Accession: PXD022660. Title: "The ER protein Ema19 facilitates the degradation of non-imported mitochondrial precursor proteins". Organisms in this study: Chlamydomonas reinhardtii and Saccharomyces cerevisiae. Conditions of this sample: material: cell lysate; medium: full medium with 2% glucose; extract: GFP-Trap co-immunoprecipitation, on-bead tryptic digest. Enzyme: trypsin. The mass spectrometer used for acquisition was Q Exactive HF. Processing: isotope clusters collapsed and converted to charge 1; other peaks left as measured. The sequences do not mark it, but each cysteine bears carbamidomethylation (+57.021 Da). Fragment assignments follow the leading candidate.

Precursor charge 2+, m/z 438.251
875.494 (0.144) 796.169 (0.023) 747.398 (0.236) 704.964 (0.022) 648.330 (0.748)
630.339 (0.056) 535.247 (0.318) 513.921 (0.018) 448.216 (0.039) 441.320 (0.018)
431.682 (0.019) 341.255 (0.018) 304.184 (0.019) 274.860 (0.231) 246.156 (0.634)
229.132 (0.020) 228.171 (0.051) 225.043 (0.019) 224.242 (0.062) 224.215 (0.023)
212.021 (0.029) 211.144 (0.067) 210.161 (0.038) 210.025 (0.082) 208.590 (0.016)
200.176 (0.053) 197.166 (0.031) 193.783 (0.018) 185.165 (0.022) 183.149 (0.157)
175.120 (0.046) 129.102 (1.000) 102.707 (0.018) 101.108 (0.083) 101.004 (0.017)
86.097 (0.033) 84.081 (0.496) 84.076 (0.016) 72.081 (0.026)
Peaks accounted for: 175.120: y1, 246.156: y2, 448.216: y4, 535.247: y5, 648.330: y6, 747.398: y7, 228.171: b2, 341.255: b3, 229.132: y2-NH3, 210.161: b2-H2O, 211.144: b2-NH3, 101.108: a1, 200.176: a2, 875.494: p, 72.081: imm V, 84.081: imm K-NH3, 86.097: imm L/I
Rank 1: KVISSDAR, 0.99
Modified residues: none; Formula: C36H66N12O13; Intensity explained: 61%; Bonds covered: 6 of 7; Source protein: Large ribosomal subunit protein uL2B (RPL2B, P0CX46); Organism: Saccharomyces cerevisiae; Neutral mass: 874.487 Da